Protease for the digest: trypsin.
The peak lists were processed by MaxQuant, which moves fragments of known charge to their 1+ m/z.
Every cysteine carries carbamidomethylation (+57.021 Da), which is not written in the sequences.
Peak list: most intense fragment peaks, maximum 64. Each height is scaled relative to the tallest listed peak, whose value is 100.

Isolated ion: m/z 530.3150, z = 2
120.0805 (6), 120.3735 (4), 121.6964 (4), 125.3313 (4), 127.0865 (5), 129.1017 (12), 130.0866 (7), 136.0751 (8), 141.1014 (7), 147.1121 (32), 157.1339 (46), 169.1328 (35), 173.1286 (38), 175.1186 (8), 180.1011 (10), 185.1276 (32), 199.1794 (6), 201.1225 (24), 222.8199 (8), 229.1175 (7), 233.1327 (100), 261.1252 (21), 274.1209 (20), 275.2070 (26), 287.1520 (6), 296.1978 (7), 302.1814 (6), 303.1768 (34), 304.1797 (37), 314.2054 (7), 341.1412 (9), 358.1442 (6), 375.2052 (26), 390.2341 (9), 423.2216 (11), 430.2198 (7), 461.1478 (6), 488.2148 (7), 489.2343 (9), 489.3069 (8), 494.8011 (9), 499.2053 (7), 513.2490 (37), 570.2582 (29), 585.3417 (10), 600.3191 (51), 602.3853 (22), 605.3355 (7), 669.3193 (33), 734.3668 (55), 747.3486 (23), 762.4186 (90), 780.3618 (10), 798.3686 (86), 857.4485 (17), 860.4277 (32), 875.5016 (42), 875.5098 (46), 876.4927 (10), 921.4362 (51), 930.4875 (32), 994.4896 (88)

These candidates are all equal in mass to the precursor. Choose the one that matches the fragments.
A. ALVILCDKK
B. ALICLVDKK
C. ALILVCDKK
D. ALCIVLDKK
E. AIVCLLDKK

Answer: B
The matched b and y ions number 6 for A, 9 for B, 7 for C, 7 for D and 6 for E.

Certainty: firm
Marked peaks: [(129.1017, "y1-H2O"), (130.0866, "y1-NH3"), (147.1121, "y1"), (157.1339, "a2"), (185.1276, "b2"), (275.2070, "y2"), (390.2341, "y3"), (488.2148, "internal CLVD"), (489.3069, "y4"), (494.8011, "y8++"), (602.3853, "y5"), (762.4186, "y6"), (875.5016, "y7")]